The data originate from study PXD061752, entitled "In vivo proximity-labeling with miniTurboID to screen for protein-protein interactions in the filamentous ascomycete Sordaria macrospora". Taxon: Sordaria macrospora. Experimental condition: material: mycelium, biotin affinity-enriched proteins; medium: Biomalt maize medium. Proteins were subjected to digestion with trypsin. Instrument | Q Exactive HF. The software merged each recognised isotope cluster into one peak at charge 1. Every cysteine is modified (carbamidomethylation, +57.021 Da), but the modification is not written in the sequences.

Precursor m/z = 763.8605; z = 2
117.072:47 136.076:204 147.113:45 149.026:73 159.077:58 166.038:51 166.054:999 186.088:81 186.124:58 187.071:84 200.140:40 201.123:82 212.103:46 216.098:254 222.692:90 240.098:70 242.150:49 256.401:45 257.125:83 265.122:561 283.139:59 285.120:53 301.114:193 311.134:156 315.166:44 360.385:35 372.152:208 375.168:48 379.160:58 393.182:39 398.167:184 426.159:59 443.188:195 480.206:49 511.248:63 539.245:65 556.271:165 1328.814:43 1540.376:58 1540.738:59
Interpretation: DANAALLSQYSQVM[Oxidation] [0.99]
Elemental formula: C64H103N17O24S | Mass error: -1.2 ppm | Bonds covered: 9 of 13 | Protein match: Uncharacterized protein (SMACR_05559, A0A8S8ZTV1) | Position in protein: 105-118 | Species: Sordaria macrospora | Cleavage: one end was not made by the enzyme | Stretches of unproven order: D1-A2, L7-Y10
Peak assignments:
117.072 47 unknown
136.076 204 immonium Y
147.113 45 unknown
149.026 73 unknown
159.077 58 a2
166.038 51 unknown
166.054 999 y1
186.088 81 int. AN
186.124 58 unknown
187.071 84 b2
200.140 40 unknown
201.123 82 y2-CH4SO
212.103 46 unknown
216.098 254 int. SQ
222.692 90 unknown
240.098 70 unknown
242.150 49 unknown
256.401 45 unknown
257.125 83 int. ANA
265.122 561 y2
283.139 59 unknown
285.120 53 unknown
301.114 193 b3
311.134 156 unknown
315.166 44 int. SQV
360.385 35 unknown
372.152 208 b4
375.168 48 y3-H2O
379.160 58 int. SQY
393.182 39 y3
398.167 184 unknown
426.159 59 b5-NH3
443.188 195 b5
480.206 49 y4
511.248 63 unknown
539.245 65 b6-NH3
556.271 165 b6
1328.814 43 unknown
1540.376 58 unknown
1540.738 59 unknown